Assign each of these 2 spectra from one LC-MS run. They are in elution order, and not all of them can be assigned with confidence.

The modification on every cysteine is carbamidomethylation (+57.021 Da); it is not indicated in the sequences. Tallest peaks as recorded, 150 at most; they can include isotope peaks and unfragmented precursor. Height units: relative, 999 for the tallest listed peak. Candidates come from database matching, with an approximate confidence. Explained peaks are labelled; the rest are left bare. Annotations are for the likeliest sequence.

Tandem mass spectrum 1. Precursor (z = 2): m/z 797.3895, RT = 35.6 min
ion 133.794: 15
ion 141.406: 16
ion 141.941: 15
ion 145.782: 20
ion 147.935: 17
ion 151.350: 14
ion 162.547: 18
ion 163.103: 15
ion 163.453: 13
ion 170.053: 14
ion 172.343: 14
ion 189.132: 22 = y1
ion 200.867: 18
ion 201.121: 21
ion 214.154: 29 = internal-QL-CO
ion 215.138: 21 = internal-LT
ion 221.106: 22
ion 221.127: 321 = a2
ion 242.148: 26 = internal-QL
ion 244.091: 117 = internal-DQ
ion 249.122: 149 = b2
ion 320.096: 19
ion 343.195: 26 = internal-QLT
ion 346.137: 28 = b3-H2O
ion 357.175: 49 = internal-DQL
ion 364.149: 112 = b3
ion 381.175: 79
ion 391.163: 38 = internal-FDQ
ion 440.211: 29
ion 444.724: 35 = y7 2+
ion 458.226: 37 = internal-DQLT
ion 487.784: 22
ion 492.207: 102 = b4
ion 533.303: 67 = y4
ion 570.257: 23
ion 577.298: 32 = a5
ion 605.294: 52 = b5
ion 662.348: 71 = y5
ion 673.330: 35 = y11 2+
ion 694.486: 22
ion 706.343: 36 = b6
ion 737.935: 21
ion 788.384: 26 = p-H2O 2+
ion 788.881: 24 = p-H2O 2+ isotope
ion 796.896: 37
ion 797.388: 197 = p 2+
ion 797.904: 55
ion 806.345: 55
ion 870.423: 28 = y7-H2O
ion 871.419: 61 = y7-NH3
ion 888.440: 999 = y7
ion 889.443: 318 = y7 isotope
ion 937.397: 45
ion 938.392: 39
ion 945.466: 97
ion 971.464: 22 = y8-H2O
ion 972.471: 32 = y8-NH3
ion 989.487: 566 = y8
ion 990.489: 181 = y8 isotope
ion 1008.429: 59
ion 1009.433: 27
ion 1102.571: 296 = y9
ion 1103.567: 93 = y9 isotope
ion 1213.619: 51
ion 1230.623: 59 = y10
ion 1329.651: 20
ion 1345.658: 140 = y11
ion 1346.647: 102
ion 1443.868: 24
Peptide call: TFDQLTPEESKER[+14.0157], probability 0.70; or TFDQLTPEESKE[+14.0157]R, probability 0.15
The peaks do not settle the modification site.

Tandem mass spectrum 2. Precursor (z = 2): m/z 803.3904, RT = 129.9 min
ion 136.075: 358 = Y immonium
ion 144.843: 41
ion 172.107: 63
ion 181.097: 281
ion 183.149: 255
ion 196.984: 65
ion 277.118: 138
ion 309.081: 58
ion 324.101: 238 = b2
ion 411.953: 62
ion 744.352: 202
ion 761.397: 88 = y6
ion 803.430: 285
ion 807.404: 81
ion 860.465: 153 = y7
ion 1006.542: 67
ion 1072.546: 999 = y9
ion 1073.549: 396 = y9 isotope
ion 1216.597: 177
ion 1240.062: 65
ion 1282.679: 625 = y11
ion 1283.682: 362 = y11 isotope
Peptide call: YCPIPDVLCE[+14.0157]LGR, probability 0.25; or YCPIPDVLCELGR[+14.0157], probability 0.10
The peaks do not settle the modification site.

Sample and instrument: Sample: Homo sapiens. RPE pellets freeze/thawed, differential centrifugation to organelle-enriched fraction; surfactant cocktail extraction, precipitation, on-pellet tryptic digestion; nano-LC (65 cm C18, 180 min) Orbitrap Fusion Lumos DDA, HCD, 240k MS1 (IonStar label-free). The sample: material: retinal pigment epithelium, organelle-enriched fraction; clinical group: early AMD (Minnesota Grading System stage 2). Proteolytic enzyme: trypsin. Acquired on Orbitrap Fusion Lumos.